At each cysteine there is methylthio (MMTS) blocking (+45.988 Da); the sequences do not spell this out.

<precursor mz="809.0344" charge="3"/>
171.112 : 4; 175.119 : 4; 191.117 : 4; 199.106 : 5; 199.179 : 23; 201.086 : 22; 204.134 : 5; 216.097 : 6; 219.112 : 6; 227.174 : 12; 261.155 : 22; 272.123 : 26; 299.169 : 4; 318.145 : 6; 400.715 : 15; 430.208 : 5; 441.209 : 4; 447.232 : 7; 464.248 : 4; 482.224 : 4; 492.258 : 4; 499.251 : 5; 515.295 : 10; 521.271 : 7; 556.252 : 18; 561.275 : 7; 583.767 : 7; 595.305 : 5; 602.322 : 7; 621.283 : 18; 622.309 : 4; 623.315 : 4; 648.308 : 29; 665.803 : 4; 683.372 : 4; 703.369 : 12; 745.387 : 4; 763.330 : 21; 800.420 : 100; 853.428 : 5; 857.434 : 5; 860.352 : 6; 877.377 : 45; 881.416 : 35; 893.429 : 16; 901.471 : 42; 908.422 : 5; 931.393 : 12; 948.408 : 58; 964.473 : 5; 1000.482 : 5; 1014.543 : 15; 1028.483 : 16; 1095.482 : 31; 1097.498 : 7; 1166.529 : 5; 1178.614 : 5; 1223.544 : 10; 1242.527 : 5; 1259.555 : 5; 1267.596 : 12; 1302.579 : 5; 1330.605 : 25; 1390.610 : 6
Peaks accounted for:
261.155: y2 +NK
447.232: y3 +W
561.275: y4 +N
648.308: y5 +S
763.330: y6 +D
877.377: y7 +N
948.408: y8 +A
1095.482: y9 +F
1166.529: y10 +A
583.767: y10^2
1223.544: y11 +G
318.145: b3 +M(+15.99)GL
556.252: b5 +TH
881.416: b8 +PEV
441.209: b8^2
1028.483: b9 +F
1259.555: b12 +SSG
1330.605: b13 +A
665.803: b13^2
430.208: y3-17
860.352: y7-17
931.393: y8-17
492.258: b5-64
1097.498: b10-18
621.283: b12-18^2
1000.482: a9
171.112: internal GL
191.117: internal AF-28
216.097: internal SGA
219.112: internal AF
Rank 1: M(+15.99)GLTHPEVFSSGAFANDSNWNK
Confidence in the match: 0.99
Alternative assignments: -
Molecular formula: C106H153N29O35S
Error: +0.4 ppm
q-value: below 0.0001
From protein: Importin subunit beta-2 (KAP104, P38217)
Protein positions: 809-830
Taxon: Saccharomyces cerevisiae

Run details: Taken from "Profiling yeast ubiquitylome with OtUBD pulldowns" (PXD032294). Sample species: Saccharomyces cerevisiae. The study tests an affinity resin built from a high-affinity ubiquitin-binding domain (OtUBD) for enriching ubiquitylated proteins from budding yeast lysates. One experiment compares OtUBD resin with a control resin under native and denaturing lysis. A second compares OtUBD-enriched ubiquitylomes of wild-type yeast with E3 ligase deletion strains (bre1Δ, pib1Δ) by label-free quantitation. The sample: material: whole cell lysate, affinity pulldown eluate; medium: YPD; time: mid-exponential phase. Proteolysis: trypsin. Which instrument? Q Exactive.